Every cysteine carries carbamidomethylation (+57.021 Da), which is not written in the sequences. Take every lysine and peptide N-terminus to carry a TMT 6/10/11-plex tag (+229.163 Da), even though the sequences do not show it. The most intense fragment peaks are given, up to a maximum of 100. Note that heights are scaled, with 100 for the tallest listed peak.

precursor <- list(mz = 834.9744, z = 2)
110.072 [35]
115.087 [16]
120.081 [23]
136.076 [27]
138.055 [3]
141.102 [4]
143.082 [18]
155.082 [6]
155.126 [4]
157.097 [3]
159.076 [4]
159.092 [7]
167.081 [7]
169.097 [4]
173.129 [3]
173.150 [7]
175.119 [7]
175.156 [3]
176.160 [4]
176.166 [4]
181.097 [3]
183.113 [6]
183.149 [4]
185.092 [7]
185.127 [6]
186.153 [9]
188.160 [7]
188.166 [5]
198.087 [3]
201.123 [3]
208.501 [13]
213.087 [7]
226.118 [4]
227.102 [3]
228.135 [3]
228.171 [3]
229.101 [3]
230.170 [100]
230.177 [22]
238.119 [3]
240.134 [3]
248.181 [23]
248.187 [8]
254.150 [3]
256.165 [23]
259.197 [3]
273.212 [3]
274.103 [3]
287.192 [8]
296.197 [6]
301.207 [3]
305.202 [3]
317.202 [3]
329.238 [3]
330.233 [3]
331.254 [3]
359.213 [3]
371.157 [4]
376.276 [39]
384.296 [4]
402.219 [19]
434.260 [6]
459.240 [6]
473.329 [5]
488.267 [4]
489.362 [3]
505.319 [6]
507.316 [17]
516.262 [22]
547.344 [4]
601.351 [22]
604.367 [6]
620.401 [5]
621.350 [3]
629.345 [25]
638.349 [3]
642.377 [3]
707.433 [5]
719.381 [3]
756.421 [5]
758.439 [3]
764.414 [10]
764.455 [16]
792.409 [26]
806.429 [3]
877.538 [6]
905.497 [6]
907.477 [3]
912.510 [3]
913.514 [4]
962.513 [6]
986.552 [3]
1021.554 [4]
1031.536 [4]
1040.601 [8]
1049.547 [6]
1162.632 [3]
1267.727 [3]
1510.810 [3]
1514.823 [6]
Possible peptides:
1. GDGGIYIGSIMK: firm
Modified residues: only the fixed ones; Formula: C69[13C]8H127N15[15N]2O21S; Calculated monoisotopic mass: 1667.9322 Da; Explained intensity: 48%; Backbone bonds with an ion: 11 of 11; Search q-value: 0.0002; Order not fixed by the main ion series: none
Matched peaks: 136.076 is immonium Y, 228.135 is GGI internal, 230.170 is tag ion, 259.197 is a1, 287.192 is b1, 376.276 is y1, 402.219 is b2, 459.240 is b3, 488.267 is a4, 507.316 is y2, 516.262 is b4, 601.351 is a5, 620.401 is y3, 629.345 is b5, 707.433 is y4, 764.414 is a6, 764.455 is y5, 792.409 is b6, 877.538 is y6, 905.497 is b7, 962.513 is b8, 1021.554 is a9, 1031.536 is b9-H2O, 1040.601 is y7, 1049.547 is b9, 1162.632 is b10, 1267.727 is y10

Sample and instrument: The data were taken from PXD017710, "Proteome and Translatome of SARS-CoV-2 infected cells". organism=Homo sapiens. The sample: run type: fraction series; material: cells; fraction: 5. The protease here was trypsin. Precursors were fragmented using HCD; instrument: Q Exactive HF.